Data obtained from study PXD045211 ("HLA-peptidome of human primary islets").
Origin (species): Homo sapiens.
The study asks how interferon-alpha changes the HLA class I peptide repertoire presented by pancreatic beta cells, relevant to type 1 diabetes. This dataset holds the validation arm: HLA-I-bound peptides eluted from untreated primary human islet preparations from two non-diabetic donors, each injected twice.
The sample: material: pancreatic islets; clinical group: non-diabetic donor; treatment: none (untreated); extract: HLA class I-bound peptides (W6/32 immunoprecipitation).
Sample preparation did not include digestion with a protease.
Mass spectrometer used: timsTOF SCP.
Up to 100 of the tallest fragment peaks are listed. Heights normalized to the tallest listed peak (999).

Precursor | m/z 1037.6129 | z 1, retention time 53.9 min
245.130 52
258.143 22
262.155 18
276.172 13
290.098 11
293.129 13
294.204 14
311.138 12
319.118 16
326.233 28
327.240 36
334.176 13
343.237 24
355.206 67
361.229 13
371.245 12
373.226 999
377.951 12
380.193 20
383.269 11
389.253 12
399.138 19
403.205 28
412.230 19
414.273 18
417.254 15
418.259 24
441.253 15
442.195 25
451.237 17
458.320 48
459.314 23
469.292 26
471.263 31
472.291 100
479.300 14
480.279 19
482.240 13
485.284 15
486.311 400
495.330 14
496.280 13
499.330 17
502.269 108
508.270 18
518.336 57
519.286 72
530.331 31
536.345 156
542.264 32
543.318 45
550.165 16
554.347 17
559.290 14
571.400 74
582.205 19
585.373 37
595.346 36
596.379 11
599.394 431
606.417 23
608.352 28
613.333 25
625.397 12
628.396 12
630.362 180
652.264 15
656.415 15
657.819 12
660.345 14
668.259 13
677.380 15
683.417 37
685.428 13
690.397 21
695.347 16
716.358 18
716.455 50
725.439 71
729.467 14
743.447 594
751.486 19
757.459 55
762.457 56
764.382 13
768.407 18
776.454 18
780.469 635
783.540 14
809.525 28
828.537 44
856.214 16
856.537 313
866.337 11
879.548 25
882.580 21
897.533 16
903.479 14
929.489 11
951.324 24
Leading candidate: SAVPFKILY, 99%
Monoisotopic mass: 1036.5957 Da
Precursor error: +9.5 ppm
Bonds covered: 7 of 8
Source protein: Receptor-type tyrosine-protein phosphatase F (PTPRF, P10586)
Protein positions: 1040-1048
Protein's organism: Homo sapiens
Neutral mass: 1036.606 Da
Ion assignments: 536.345 (y4) | 683.417 (y5) | 780.469 (y6) | 879.548 (y7) | 258.143 (b3) | 355.206 (b4) | 502.269 (b5) | 630.362 (b6) | 743.447 (b7) | 856.537 (b8) | 518.336 (y4-H2O) | 613.333 (b6-NH3) | 725.439 (b7-H2O) | 828.537 (a8) | 373.226 (PFK internal) | 389.253 (FKI internal) | 472.291 (VPFK internal) | 486.311 (PFKI internal) | 599.394 (PFKIL internal)